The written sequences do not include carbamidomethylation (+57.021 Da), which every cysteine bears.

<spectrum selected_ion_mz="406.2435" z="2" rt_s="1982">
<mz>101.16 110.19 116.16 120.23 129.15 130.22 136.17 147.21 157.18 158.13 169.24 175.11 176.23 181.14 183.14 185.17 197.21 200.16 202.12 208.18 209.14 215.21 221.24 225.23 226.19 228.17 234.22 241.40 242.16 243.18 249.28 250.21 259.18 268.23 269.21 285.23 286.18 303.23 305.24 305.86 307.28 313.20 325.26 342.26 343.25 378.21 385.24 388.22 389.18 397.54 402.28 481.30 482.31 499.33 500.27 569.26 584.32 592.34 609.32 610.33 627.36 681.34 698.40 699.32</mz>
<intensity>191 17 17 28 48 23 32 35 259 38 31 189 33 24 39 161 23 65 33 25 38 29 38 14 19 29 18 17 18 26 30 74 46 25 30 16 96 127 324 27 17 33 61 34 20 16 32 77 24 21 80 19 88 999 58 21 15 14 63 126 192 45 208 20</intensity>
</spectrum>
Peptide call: LAQPVQR
Conf.: 99%
PTMs: none
Precursor error: +1.6 ppm
Explained intensity: 59%
Cleavages seen: 6 of 6
Taxon: Salmonella phage
Order not fixed by the main ion series: none
Marked peaks:
175.11 → y1
303.23 → y2
402.28 → y3
499.33 → y4
250.21 → y4²⁺
627.36 → y5
698.40 → y6
185.17 → b2
313.20 → b3
286.18 → y2-NH3
385.24 → y3-NH3
482.31 → y4-NH3
610.33 → y5-NH3
157.18 → a2 or y1-H2O
500.27 → y4+i
699.32 → y6+i

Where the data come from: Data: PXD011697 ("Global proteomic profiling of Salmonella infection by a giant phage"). The sample was prepared from Salmonella phage SPN3US. Sample details: material: cells; medium: M9CA medium with glucose. Digestion of the proteins employed trypsin. Acquired on Orbitrap Fusion Lumos. MS2 resolution: low (0.5 m/z tolerance).